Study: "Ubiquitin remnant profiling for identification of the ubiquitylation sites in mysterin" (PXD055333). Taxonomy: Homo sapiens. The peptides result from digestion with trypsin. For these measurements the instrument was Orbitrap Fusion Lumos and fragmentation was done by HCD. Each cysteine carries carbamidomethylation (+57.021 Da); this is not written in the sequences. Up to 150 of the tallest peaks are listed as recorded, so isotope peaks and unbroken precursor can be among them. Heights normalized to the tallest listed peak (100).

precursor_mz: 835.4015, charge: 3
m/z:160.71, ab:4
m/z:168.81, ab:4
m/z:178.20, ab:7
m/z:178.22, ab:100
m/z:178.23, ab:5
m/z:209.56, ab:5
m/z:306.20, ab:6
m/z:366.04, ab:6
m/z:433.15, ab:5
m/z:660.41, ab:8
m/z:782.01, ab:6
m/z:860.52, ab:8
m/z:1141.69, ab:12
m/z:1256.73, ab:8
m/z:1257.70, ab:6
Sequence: DSETVDEDEEVDPALTVGTIK(+114.04)K
Conf.: weak, 60%
Could also be: anything else (weak, 40%)
Matched peaks: 660.41 [y5], 860.52 [y7], 1141.69 [y10], 1256.73 [y11], 433.15 [b4]